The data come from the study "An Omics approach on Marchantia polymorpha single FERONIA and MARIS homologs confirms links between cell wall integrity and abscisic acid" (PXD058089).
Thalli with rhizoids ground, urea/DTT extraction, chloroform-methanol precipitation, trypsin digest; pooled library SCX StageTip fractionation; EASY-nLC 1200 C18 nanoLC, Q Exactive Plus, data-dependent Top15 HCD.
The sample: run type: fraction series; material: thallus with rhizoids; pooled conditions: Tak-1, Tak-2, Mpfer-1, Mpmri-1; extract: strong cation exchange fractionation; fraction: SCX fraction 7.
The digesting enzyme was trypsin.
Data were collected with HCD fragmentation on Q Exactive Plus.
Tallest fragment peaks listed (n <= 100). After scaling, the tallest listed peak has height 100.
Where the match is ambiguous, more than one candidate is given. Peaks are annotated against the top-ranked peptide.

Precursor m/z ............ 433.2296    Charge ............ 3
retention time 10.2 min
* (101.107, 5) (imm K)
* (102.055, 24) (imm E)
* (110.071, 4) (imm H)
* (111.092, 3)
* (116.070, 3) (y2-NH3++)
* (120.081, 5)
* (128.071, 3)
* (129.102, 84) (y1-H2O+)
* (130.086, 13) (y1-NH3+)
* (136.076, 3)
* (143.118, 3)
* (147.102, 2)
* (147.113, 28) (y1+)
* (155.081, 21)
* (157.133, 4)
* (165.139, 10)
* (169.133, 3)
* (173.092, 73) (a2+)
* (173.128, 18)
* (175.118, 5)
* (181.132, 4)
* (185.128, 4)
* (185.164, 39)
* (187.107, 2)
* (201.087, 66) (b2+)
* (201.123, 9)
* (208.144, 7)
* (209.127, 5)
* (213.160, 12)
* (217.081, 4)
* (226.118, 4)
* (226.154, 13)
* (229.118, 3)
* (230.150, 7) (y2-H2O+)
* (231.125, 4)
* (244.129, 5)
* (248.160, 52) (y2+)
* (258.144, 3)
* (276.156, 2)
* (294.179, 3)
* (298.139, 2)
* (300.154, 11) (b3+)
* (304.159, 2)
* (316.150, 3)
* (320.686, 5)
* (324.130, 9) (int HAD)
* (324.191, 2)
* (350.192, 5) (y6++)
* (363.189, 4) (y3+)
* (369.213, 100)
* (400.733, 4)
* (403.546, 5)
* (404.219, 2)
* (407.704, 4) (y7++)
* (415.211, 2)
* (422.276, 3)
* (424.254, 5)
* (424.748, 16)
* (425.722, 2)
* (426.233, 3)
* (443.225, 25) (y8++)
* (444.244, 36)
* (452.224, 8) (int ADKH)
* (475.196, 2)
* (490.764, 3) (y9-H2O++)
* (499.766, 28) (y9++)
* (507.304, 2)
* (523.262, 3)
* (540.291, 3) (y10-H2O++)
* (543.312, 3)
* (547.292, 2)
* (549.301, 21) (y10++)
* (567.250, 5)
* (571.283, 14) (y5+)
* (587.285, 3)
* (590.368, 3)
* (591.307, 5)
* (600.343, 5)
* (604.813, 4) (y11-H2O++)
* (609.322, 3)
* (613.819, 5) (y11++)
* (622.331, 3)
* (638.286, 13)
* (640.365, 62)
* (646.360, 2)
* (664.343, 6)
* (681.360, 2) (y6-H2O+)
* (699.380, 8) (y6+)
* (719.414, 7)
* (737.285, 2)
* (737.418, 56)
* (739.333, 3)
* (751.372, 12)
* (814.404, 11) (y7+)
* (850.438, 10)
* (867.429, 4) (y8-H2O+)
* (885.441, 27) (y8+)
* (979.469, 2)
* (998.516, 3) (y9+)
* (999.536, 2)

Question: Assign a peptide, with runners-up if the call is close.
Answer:
1) AEVIADKHADTK (prob. 0.99)
Another precursor seems to contribute: KPPVPAEK, 2+, precursor 433.26. Ions: b2+ 226.154, y2+ 276.156, b4+ 422.276, y4+ 444.244, y5+ 543.312, b6+ 590.368, y6+ 640.365, y7+ 737.418